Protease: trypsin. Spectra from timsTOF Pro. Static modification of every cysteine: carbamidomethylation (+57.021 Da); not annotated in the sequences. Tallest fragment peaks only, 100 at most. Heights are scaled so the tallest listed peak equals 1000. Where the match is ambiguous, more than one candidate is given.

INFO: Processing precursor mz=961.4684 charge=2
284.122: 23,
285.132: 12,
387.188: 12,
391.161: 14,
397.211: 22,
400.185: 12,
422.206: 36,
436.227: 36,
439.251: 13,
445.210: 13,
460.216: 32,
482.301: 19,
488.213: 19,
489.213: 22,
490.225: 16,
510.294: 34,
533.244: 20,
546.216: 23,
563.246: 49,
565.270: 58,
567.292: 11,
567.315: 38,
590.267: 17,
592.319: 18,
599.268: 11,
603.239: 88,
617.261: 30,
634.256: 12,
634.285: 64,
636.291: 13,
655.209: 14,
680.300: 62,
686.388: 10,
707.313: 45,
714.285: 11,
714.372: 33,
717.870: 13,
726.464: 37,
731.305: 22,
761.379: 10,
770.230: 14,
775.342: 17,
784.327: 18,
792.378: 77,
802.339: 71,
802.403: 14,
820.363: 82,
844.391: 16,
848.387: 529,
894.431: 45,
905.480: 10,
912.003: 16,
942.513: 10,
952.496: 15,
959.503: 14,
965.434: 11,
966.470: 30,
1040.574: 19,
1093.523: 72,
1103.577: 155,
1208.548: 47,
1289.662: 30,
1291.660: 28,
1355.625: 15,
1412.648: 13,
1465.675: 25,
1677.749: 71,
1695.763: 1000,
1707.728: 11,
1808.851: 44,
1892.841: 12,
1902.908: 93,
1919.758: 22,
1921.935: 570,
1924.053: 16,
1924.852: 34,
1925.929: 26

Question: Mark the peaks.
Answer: 436.227 = y3, 565.270 = y4, 680.300 = y5, 894.431 = y7, 1093.523 = y9, 1208.548 = y10, 1355.625 = y11, 1412.648 = y12, 1695.763 = y15, 848.387 = y15 2+, 1808.851 = y16, 439.251 = b4, 510.294 = b5, 567.315 = b6, 714.372 = b7, 1465.675 = y13-H2O, 1677.749 = y15-H2O, 482.301 = a5, 686.388 = a7, 1921.935 = precursor, 284.122 = PDA internal, 391.161 = FDQ internal, 397.211 = LPDA internal, 488.213 = PDAGF internal, 603.239 = PDAGFD internal

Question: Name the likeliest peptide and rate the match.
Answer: LLPDAGFDQATIDEFNR
Reliability: confident, 99%

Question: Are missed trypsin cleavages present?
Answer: It has none.

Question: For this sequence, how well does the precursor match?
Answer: Compared with the calculated m/z (961.4682), the error amounts to +0.3 ppm.

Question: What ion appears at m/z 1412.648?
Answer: The identity of the m/z 1412.648 peak is y12: the last 12 residues (GFDQATIDEFNR), charge 1+.

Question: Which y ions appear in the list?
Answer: y3, y4, y5, y7, y9, y10, y11, y12, y15 and y16.